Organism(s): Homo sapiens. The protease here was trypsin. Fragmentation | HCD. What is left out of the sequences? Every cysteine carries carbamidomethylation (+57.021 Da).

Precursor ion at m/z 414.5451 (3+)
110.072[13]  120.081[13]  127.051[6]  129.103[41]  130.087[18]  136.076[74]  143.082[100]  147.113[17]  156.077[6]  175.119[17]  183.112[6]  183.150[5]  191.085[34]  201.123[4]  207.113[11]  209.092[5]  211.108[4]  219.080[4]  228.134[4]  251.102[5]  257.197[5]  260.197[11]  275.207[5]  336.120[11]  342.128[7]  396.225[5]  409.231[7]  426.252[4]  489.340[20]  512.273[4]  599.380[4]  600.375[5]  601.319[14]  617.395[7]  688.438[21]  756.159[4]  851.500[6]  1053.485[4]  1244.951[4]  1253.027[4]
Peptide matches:
1. SMGDYAQTLKK - secure, 99%
Chemical formula: C53H88N14O18S; Calculated mass: 1240.6122 Da; Explained intensity: 51%; Backbone bonds with an ion: 7 of 10; Source protein: Transmembrane protein 209 (TMEM209, Q96SK2); Residues: 278-288; Protein's organism: Homo sapiens; Residues whose order the peaks leave open: S1-M2, G3-D4, T8-L9
What each peak is:
110.072[13][?]  120.081[13][?]  127.051[6][?]  129.103[41][y1-H2O]  130.087[18][y1-NH3]  136.076[74][imm(Y)]  143.082[100][?]  147.113[17][y1]  156.077[6][?]  175.119[17][?]  183.112[6][?]  183.150[5][?]  191.085[34][a2]  201.123[4][?]  207.113[11][?]  209.092[5][?]  211.108[4][?]  219.080[4][b2]  228.134[4][?]  251.102[5][?]  257.197[5][y2-H2O]  260.197[11][?]  275.207[5][y2]  336.120[11][internal-GDY]  342.128[7][?]  396.225[5][?]  409.231[7][?]  426.252[4][y7++]  489.340[20][y4]  512.273[4][y9++]  599.380[4][?]  600.375[5][y5-NH3]  601.319[14][?]  617.395[7][y5]  688.438[21][y6]  756.159[4][?]  851.500[6][y7]  1053.485[4][?]  1244.951[4][?]  1253.027[4][?]